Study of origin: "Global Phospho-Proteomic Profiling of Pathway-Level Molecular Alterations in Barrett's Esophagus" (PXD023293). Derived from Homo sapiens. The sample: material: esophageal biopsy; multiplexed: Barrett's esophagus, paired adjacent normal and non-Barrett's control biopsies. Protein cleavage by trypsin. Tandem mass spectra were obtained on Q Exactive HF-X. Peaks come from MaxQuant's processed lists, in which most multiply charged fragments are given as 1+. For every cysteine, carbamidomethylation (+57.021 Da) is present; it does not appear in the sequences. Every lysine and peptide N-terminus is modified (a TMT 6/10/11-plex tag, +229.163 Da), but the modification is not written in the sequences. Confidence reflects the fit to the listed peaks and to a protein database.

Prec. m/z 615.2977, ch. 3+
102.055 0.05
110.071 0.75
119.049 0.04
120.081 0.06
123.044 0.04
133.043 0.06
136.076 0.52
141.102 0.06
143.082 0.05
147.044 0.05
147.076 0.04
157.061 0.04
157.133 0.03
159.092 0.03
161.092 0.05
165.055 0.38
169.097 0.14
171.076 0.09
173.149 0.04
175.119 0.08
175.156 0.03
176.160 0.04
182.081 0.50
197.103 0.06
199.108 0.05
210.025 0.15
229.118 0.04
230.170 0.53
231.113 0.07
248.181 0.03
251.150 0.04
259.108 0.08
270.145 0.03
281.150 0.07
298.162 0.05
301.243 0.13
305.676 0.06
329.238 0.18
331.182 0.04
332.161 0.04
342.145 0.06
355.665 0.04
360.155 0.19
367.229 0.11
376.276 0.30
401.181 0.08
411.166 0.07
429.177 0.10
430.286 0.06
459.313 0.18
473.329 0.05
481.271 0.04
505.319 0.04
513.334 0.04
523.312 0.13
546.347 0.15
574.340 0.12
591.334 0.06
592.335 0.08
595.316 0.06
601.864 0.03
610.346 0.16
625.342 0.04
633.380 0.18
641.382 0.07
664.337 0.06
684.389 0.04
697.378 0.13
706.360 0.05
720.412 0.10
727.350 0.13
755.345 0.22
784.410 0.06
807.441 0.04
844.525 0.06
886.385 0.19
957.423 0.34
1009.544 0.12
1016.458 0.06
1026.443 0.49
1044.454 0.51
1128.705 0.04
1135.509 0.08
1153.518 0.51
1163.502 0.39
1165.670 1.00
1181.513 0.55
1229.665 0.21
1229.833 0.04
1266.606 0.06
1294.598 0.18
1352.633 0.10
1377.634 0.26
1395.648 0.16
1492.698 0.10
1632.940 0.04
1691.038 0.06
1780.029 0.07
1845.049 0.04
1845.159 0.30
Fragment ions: imm(H) 110.07 | b8+ 1181.51 | tag ion 230.17 | imm(Y) 136.08 | b7+ 1044.45 | a8+ 1153.52 | y1+ 182.08 | b7-H2O+ 1026.44 | b8-H2O+ 1163.50 | b6+ 957.42 | b10-H2O+ 1377.63 | b4+ 755.35 | b5+ 886.39 | b9+ 1294.60 | b10+ 1395.65 | a4+ 727.35 | b1+ 367.23 | b11+ 1492.70 | y2+ 281.15 | a9+ 1266.61 | a7+ 1016.46 | b3+ 595.32 | imm(C(cam)) 133.04 | b3++ 298.16 | b2+ 481.27 | internal TPA 270.15
Interpretation: HNNCMASHLTPAVY
Certainty: 0.99
Modified residues: only the fixed ones
Formula: C76[13C]4H123N22[15N]O23S2
Calculated monoisotopic mass: 1842.8708 Da
Error: +0.2 ppm
Cleavages seen: 13 of 13
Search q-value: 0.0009
Taxon: Homo sapiens
Observed mass: 1842.871 Da
Residues the ladder does not order: none